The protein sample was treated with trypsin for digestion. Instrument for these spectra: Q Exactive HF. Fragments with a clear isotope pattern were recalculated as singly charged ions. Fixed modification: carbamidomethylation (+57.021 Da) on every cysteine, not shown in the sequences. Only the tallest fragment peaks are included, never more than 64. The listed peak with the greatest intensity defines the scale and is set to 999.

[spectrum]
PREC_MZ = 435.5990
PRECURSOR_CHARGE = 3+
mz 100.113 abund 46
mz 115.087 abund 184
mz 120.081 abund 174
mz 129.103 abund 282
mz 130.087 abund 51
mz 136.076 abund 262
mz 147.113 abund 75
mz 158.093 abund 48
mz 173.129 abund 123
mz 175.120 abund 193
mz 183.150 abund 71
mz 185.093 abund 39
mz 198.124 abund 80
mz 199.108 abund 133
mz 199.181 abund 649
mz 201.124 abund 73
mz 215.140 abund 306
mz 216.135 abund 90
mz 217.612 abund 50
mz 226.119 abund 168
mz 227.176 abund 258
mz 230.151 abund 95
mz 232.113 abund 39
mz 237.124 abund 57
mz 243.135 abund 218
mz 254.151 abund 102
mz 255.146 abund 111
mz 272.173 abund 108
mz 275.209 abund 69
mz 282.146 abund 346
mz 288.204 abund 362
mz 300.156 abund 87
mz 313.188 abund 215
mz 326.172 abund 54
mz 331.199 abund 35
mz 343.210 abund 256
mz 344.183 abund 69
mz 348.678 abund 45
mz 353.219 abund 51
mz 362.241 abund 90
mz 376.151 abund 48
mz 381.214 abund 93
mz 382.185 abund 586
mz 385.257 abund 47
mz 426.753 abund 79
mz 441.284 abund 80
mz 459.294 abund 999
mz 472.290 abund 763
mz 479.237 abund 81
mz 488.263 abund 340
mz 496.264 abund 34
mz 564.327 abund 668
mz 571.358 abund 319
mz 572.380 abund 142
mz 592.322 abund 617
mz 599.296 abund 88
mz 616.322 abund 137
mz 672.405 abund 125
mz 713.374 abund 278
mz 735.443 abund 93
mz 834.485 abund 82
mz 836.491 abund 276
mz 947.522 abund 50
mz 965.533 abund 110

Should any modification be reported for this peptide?
No modifications to list.

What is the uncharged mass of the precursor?
It is 1303.775 Da, since (m/z − 1.00728) × 3 gives that value.

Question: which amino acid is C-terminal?
Lysine, written K.

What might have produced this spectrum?
LLLETYLPSKK
How sure: 99%
Other possibilities: none found

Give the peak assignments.
129.103 -> y_1-H2O, 130.087 -> y_1-NH3, 136.076 -> immonium Y, 147.113 -> y_1, 199.181 -> a_2, 227.176 -> b_2, 230.151 -> y_4^2, 275.209 -> y_2, 313.188 -> int. PSK, 326.172 -> int. LET-H2O, 344.183 -> int. LET, 362.241 -> y_3, 441.284 -> y_4-H2O, 459.294 -> y_4, 572.380 -> y_5, 735.443 -> y_6, 836.491 -> y_7, 947.522 -> y_8-H2O, 965.533 -> y_8

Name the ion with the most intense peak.
That's y_4 at m/z 459.294, in other words the last 4 residues (PSKK), charge 1+.